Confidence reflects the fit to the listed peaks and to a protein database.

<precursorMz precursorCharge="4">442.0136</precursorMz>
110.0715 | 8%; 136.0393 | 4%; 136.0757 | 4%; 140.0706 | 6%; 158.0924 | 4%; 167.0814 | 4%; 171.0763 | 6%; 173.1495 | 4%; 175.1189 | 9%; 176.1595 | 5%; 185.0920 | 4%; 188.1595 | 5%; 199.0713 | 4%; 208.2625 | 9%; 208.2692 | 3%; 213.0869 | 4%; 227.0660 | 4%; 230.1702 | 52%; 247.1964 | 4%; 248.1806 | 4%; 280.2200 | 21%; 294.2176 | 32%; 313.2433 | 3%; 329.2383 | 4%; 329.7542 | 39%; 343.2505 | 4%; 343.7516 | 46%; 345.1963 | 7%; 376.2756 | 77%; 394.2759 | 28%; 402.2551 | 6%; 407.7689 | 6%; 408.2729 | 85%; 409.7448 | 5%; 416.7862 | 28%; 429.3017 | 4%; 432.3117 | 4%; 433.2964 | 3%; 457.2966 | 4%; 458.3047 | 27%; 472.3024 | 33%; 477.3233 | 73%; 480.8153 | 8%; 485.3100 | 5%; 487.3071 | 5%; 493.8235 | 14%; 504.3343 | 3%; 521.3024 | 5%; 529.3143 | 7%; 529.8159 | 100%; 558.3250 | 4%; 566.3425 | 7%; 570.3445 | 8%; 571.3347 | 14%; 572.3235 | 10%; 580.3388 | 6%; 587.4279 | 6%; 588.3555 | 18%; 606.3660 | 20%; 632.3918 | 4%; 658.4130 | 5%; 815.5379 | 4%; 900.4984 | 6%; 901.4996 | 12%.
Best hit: [TMT6plex]-K[TMT6plex]VEQDTETK[TMT6plex]
ID confidence: secure
Molecular formula: C68[13C]12H136N15[15N]3O25
Theoretical neutral mass: 1764.0238 Da
Error: +0.9 ppm
Explained intensity: 60%
Bonds covered: 8 of 8
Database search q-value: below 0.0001
Species: Homo sapiens
Measured neutral mass: 1764.025 Da
Order taken from the database: none
Peak labels: cleaved tag at 230.1702, b1^2 at 294.2176, b2^2 at 343.7516, y1 at 376.2756, b3^2 at 408.2729, b4^2 at 472.3024, y2 at 477.3233, b5-NH3^2 at 521.3024, b5^2 at 529.8159, b6-H2O^2 at 571.3347, b6^2 at 580.3388, b1 at 587.4279, y3-H2O at 588.3555, y3 at 606.3660, b3 at 815.5379

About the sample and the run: The material is from Homo sapiens. Sample conditions: run type: fraction series; material: cells; fraction: 3. The protein sample was treated with trypsin for digestion. How were the spectra acquired? On Q Exactive HF, using HCD.